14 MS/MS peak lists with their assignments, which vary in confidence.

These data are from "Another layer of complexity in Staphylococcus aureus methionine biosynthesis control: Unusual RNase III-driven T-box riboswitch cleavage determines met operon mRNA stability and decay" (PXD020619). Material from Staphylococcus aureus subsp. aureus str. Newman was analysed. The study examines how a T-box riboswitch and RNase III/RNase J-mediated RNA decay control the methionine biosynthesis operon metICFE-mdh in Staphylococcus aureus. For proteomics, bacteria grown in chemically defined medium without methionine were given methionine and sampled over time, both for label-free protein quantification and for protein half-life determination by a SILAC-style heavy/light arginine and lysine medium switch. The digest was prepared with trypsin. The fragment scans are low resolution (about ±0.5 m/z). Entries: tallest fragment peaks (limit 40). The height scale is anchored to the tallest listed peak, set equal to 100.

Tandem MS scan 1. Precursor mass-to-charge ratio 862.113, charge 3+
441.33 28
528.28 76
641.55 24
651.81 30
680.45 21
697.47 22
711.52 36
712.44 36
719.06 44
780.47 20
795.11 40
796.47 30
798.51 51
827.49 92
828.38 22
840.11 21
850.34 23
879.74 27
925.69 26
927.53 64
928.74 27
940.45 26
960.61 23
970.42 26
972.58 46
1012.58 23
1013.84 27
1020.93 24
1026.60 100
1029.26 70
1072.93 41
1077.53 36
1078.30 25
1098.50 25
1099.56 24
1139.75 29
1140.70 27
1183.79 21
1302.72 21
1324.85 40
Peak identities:
441.33: y4
528.28: y5 +S
712.44: y7 +AL
827.49: y8 +D
940.45: y9 +I
970.42: y18^2+
960.61: b8
1302.72: b11 +ENV
651.81: b11^2+
879.74: b15^2+
972.58: b17^2+ +DA
1029.26: b18^2+ +L
1072.93: b19^2+ +S
828.38: y8 isotope
Possible peptides:
1. LIQQYQSVENVVENIDALSAGQR[+10.0083]: strong, 90%
Monoisotopic mass: 2583.3168 Da; Protein's organism: Staphylococcus aureus; Neutral mass: 2583.317 Da; Residues the ladder does not order: L1-Y5, Q6-V8, E9-V11, V12-N14, A20-R23

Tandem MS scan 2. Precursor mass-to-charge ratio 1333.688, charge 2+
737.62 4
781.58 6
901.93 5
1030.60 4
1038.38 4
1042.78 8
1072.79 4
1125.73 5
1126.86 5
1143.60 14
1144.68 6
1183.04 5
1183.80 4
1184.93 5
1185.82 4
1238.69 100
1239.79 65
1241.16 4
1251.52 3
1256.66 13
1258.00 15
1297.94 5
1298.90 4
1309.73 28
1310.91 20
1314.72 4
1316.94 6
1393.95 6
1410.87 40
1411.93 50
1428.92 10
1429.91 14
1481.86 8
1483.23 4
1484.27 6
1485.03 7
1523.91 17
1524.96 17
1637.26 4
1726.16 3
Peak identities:
1042.78: y9
1238.69: y11 +PV
1309.73: y12 +A
1410.87: y13 +T
1523.91: y14 +I
1030.60: b9
1143.60: b10 +L
1256.66: b11 +I
1428.92: b13 +TA
1125.73: b10-H2O
1411.93: b13-NH3
1144.68: b10 isotope
1239.79: y11 isotope
1310.91: y12 isotope
1524.96: y14 isotope
Possible peptides:
1. IVDVMTQENLITAPVNTTLEEAEK[+8.0142]: strong, 90%
Monoisotopic mass: 2665.3612 Da; Protein's organism: Staphylococcus aureus; Neutral mass: 2665.361 Da; Residues the ladder does not order: I1-N9, P14-V15, N16-K24

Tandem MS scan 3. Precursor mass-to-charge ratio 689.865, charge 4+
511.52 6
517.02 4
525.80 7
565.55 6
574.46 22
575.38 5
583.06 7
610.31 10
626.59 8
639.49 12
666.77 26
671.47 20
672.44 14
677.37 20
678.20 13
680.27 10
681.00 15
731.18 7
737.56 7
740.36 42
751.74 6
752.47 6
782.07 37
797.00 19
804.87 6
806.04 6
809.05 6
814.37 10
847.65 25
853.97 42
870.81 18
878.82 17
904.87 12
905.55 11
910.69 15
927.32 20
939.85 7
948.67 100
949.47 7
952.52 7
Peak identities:
610.31: y10^2+
666.77: y11^2+ +I
740.36: y12^2+ +F
797.00: y13^2+ +L
853.97: y14^2+ +N
910.69: y15^2+ +I
639.49: b11^2+
Possible peptides:
1. LTHLEQTNINLFIGNWSNHQLQK[+8.0142]: strong, 90%
Monoisotopic mass: 2755.4285 Da; Protein's organism: Staphylococcus aureus; Neutral mass: 2755.431 Da; Residues the ladder does not order: L1-N8, G14-K23

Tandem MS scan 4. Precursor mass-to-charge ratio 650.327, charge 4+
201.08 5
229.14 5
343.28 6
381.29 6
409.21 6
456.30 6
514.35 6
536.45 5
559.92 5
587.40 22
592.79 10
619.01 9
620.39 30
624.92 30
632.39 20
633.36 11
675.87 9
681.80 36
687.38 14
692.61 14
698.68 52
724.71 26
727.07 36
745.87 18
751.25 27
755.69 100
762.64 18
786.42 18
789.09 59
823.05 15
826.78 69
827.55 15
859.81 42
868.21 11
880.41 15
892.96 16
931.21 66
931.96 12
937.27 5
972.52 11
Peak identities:
698.68: y6
687.38: y12^2+
823.05: y15^2+ +GTI
880.41: y16^2+ +D
587.40: y16^3+
937.27: y17^2+ +L
624.92: y17^3+
681.80: y19^3+ +GL
724.71: y20^3+ +E
762.64: y21^3+ +L
201.08: b2 +EA
751.25: b14^2+
409.21: b4-H2O
Possible peptides:
1. EALLEGLLDGTIDC[+57.0215]IATDHAPHAR[+10.0083]: strong, 90%
Monoisotopic mass: 2597.2783 Da; Protein's organism: Staphylococcus aureus; Neutral mass: 2597.279 Da; Residues the ladder does not order: E1-A2, G6-L7, G10-I12, D13-C14, I15-D18, H19-R24

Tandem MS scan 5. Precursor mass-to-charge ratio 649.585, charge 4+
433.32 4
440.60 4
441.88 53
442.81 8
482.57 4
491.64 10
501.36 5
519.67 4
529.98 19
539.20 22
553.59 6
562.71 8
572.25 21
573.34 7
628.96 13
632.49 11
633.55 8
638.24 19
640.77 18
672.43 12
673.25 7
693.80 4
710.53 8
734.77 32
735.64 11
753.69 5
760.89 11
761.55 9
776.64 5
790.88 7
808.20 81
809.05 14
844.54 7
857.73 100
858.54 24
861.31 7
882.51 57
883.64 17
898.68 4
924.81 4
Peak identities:
672.43: y5
882.51: y7 +PL
441.88: y7^2+
734.77: b14^2+
808.20: b15^2+ +F
539.20: b15^3+
857.73: b16^2+ +V
572.25: b16^3+
760.89: b21^3+
673.25: y5 isotope
883.64: y7 isotope
Possible peptides:
1. INPHVEVHGVAC[+57.0215]PGFVPLVEQMR[+10.0083]: strong, 85%
Monoisotopic mass: 2594.3125 Da; Protein's organism: Staphylococcus aureus; Neutral mass: 2594.311 Da; Residues the ladder does not order: I1-G14, P17-L18, V19-Q21, M22-R23

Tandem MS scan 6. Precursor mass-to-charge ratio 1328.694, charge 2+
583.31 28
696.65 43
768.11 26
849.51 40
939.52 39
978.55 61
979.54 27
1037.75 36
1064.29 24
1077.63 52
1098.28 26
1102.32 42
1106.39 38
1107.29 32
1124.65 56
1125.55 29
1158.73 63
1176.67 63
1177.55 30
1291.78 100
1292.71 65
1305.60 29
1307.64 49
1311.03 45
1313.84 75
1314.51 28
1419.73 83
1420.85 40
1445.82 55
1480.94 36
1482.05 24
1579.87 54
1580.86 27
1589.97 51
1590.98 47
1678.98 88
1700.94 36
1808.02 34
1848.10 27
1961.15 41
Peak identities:
849.51: y7
978.55: y8 +E
1077.63: y9 +V
1176.67: y10 +V
1291.78: y11 +D
1419.73: y12 +K
1589.97: y14 +GI
1961.15: y17 +NEQ
1037.75: y18^2+ +L
1102.32: y19^2+ +E
583.31: b5
696.65: b6 +L
939.52: b8 +NE
1124.65: b10 +QG
1480.94: b13 +IKD
1579.87: b14 +V
1678.98: b15 +V
1808.02: b16 +E
1106.39: b19^2+ +QQF
1158.73: y20^2+ or y10-H2O
979.54: y8 isotope
1125.55: b10 isotope
1177.55: y10 isotope
1292.71: y11 isotope
1420.85: y12 isotope
1482.05: b13 isotope
1580.86: b14 isotope
1590.98: y14 isotope
Possible peptides:
1. [+26.0157]-SNILELNEQGIKDVVEQQFEVAK: strong, 85%
Monoisotopic mass: 2655.3756 Da; Protein's organism: Staphylococcus aureus; Neutral mass: 2655.373 Da; Residues the ladder does not order: S1-L4, N7-E8, Q17-F19, E20-K23

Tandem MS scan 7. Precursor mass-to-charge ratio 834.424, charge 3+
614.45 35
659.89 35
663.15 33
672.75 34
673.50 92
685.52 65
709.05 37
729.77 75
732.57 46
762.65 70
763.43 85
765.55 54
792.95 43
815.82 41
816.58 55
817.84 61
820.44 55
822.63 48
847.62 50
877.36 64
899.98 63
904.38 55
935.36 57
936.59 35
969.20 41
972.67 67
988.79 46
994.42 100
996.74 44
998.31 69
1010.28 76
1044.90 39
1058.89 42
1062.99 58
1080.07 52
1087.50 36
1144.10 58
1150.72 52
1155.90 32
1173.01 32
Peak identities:
685.52: y7
972.67: y10 +SSI
763.43: y16^2+
673.50: b13^2+
729.77: b14^2+ +L
765.55: b15^2+ +A
1010.28: b20^2+
614.45: y6 or y13^2+
Possible peptides:
1. ATSNIC[+57.0215]SNQALNALASSIAMSALGK[+8.0142]: weak, 60%
Neutral mass: 2500.250 Da

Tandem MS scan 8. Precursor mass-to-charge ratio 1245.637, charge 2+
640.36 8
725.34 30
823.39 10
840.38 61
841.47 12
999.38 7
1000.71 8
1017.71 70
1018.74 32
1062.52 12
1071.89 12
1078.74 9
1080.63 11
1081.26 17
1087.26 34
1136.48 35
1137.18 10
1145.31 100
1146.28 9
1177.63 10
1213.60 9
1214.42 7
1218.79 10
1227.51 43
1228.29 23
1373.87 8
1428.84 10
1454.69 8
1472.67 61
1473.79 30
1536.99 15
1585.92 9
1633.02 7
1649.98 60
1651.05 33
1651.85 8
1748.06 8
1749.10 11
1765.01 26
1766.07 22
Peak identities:
1062.52: y9
1177.63: y10 +D
1585.92: y14
1749.10: y15 +Y
1428.84: b12
725.34: b6-NH3
Possible peptides:
1. WNIVTQYGTHIDAPIHFVENK[+8.0142]: weak, 60%
Neutral mass: 2489.259 Da

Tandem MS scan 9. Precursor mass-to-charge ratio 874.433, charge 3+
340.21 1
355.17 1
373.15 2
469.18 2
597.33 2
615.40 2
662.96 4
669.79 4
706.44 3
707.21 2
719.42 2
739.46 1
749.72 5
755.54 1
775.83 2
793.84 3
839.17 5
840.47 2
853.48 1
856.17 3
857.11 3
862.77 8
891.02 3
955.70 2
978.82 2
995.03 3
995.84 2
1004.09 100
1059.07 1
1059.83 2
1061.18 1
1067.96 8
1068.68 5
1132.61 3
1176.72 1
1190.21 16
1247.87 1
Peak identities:
662.96: y11^2+
775.83: y13^2+ +LL
891.02: y15^2+ +TE
955.70: y16^2+ +E
1004.09: y17^2+ +P
669.79: y17^3+
1067.96: y18^2+ +Q
1190.21: y20^2+ +DE
793.84: y20^3+
839.17: b14^2+
995.03: y17-H2O^2+
469.18: b4-H2O
Possible peptides:
1. EIDEQPETELLSEYHSFK[+8.0142]PVGR[+10.0083]: strong, 90%
Monoisotopic mass: 2620.2776 Da; Protein's organism: Staphylococcus aureus; Neutral mass: 2620.277 Da; Residues the ladder does not order: E1-I2, D3-E4, T8-E9, S12-Y14, H15-R22

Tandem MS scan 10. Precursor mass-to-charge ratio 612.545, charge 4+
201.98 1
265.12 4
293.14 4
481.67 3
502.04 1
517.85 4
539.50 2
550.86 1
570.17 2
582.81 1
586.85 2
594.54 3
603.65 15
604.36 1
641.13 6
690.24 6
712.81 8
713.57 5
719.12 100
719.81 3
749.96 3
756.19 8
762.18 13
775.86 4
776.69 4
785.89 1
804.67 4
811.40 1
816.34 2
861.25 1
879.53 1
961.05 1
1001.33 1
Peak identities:
641.13: y16^3+
719.12: y18^3+ +SF
762.18: y19^3+ +E
293.14: b2 +YE
690.24: b5 +SFY
756.19: y19-H2O^3+
265.12: a2
712.81: y12-H2O^2+ or y12-NH3^2+
Possible peptides:
1. YESFYNSDK[+8.0142]LDDILDQGR[+10.0083]DK[+8.0142]: strong, 90%
Monoisotopic mass: 2446.1499 Da; Protein's organism: Staphylococcus aureus; Neutral mass: 2446.151 Da; Residues the ladder does not order: S3-F4, N6-K20

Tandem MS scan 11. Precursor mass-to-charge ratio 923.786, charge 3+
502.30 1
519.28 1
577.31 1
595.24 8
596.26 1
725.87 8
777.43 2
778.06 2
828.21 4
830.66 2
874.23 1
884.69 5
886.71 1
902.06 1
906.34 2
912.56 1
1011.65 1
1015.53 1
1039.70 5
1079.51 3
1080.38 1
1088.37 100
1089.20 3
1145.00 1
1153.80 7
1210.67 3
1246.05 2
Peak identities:
777.43: y13^2+
828.21: y14^2+ +T
884.69: y15^2+ +L
1039.70: y18^2+ +PNV
1088.37: y19^2+ +P
725.87: y19^3+
1153.80: y20^2+ +M
595.24: b5
596.26: b5 isotope
Possible peptides:
1. DFSNMPPNVLTPQTFAEDIVNHFK[+8.0142]: strong, 90%
Monoisotopic mass: 2768.3360 Da; Protein's organism: Staphylococcus aureus; Neutral mass: 2768.336 Da; Residues the ladder does not order: D1-N4, P7-V9, P12-K24

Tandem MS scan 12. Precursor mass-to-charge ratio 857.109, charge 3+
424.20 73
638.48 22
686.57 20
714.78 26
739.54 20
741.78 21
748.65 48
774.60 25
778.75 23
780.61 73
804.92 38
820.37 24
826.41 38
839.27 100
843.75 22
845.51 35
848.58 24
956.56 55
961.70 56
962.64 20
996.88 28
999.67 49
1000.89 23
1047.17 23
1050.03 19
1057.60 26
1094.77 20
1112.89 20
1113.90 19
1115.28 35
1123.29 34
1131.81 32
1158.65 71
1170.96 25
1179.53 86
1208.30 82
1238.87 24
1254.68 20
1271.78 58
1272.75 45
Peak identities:
686.57: y6
961.70: y8 +DC[+57.0215]
1131.81: y10 +GI
778.75: y13^2+ +R[+10.0083]EE
956.56: y16^2+ +NEL
1050.03: y18^2+ +SV
1115.28: y19^2+ +M
1179.53: y20^2+ +Q
748.65: b13^2+
804.92: b14^2+ +I
1123.29: b19^2+
1158.65: b20^2+ +A
1208.30: b21^2+ +V
739.54: b13-H2O^2+
1057.60: b18-H2O^2+ or y9-NH3
962.64: y8 isotope
Possible peptides:
1. LVQMSVNELR[+10.0083]EEGIDC[+57.0215]TFIAVK[+8.0142]: very strong, 99%
Monoisotopic mass: 2568.3047 Da; Protein's organism: Staphylococcus aureus; Neutral mass: 2568.305 Da; Residues the ladder does not order: L1-V2, S5-V6, N7-L9, R10-E12, D15-C16, T17-I19

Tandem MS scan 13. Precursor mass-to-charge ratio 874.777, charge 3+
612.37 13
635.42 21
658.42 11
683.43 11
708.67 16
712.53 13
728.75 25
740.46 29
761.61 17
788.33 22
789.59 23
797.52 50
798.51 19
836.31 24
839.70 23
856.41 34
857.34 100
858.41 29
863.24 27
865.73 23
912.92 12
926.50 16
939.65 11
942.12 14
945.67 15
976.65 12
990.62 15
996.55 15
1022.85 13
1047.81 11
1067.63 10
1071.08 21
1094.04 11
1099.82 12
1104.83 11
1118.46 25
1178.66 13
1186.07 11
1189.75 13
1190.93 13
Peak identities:
612.37: y6
683.43: y7 +A
740.46: y8 +G
797.52: y9 +G
939.65: y11 +AA
996.55: y12 +G
1067.63: y13 +A
976.65: b9
1189.75: b12 +AAA
942.12: b21^2+
798.51: y9 isotope
Possible peptides:
1. AIEEEFGVTAAAPVAVAGAAGGADAAAEK[+8.0142]: strong, 90%
Monoisotopic mass: 2621.3064 Da; Protein's organism: Staphylococcus aureus; Neutral mass: 2621.309 Da; Residues the ladder does not order: A1-T9, P13-V16, D24-K29

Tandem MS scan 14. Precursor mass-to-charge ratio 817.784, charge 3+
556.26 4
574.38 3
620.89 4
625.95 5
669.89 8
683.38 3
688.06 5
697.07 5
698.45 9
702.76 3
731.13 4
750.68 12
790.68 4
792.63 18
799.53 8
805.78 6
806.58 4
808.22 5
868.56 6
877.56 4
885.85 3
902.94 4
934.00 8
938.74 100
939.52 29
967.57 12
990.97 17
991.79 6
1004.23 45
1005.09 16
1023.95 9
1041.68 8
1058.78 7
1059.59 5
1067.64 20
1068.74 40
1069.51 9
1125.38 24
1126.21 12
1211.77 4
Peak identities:
698.45: y6
1041.68: y9 +DDL
1211.77: y11 +GI
688.06: y12^2+ +Y
620.89: b12^2+
877.56: b17^2+
1067.64: b21^2+
868.56: b17-H2O^2+
Possible peptides:
1. AHTITIVGLGNYGIDDLPLGIYK[+8.0142]: weak, 60%
Neutral mass: 2450.330 Da